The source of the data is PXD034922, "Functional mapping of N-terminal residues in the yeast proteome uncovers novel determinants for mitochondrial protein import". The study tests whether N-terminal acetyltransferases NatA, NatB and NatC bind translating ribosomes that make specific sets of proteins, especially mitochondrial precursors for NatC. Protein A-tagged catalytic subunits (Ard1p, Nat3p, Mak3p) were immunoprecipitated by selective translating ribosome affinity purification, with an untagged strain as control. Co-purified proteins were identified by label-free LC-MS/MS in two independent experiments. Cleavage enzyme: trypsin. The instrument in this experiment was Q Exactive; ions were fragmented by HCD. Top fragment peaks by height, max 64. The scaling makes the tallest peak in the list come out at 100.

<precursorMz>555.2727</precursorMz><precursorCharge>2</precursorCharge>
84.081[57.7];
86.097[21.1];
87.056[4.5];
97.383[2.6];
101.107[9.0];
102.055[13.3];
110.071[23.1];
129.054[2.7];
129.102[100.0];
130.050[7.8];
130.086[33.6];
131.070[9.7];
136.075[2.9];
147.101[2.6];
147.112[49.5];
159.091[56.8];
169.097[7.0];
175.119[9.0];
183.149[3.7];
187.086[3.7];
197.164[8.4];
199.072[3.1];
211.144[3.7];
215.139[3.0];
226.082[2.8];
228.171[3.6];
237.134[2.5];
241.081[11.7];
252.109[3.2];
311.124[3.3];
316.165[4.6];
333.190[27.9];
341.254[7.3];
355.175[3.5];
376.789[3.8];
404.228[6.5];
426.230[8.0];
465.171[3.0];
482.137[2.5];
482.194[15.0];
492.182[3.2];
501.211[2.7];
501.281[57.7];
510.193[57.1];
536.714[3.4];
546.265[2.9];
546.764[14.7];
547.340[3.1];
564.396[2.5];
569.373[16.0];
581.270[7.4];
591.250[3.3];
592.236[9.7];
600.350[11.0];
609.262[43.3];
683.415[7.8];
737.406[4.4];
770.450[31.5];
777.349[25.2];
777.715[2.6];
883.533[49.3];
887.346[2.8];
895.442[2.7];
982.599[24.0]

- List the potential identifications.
  (+42.01)-SENHVPAWK, probability 99%

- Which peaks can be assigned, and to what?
  147.11	y1
333.19	y2
404.23	y3
501.28	y4
600.35	y5
737.41	y6
426.23	y7^2+
130.05	b1
510.19	b4
609.26	b5
777.35	b7
129.10	y1-H2O
130.09	y1-NH3
316.17	y2-NH3
241.08	b2-H2O
492.18	b4-H2O
591.25	b5-H2O
592.24	b5-NH3
102.06	a1
581.27	a5
546.27	parent-H2O^2+
169.10	internal-PA
237.13	internal-HV
252.11	internal-NH
355.18	internal-PAW
84.08	imm(K-NH3)
87.06	imm(N)
101.11	imm(K)
110.07	imm(H)
159.09	imm(W)

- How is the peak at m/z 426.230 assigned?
  m/z 426.230 is labelled y7^2+, which refers to the last 7 residues (NHVPAWK), charge 2+.

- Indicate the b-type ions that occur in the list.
  b1, b4, b5 and b7.

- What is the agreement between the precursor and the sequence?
  Theoretical m/z 555.2724; mass error +0.6 ppm.